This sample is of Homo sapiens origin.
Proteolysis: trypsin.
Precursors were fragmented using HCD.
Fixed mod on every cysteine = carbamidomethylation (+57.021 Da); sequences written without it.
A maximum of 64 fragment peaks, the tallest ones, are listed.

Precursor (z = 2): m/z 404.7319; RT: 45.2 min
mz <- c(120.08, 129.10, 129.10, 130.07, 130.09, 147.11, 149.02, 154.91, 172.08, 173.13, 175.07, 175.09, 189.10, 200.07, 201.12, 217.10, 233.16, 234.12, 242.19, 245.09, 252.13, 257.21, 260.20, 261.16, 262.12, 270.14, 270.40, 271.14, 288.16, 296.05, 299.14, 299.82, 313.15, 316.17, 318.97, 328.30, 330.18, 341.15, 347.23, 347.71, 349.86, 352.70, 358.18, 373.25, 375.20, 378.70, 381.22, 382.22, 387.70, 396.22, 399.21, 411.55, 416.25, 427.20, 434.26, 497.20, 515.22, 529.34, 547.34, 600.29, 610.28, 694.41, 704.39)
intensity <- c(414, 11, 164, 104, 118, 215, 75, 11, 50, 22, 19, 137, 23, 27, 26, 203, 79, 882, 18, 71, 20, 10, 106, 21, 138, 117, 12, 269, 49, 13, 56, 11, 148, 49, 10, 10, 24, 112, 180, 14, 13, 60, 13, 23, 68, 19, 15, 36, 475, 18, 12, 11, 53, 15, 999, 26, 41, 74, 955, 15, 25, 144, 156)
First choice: NFLSSLK
Posterior probability: 95%
Other candidates: NFISSLK (confidence 5%)
These differ only by I and L, which have the same mass.
Elemental formula: C37H61N9O11 | Error: +0.2 ppm | Backbone bonds with an ion: 6 of 6
Fragment assignments (first sequence): 434.26 y4 | 547.34 y5 | 234.12 a2 | 120.08 imm(F) | 147.11 y1 | 347.23 y3 | 129.10 y1-H2O | 694.41 y6 | 262.12 b2 | 130.09 y1-NH3 | 270.14 internal-LSS-H2O | 260.20 y2 | 233.16 internal-FL-CO | 529.34 y5-H2O | 245.09 b2-NH3 | 375.20 b3 | 416.25 y4-H2O | 288.16 internal-LSS | 201.12 internal-LS | 173.13 internal-LS-CO | 261.16 internal-FL | 175.07 internal-SS | 242.19 y2-H2O | 396.22 prec-NH3 2+ | 347.71 y6 2+ | 358.18 b3-NH3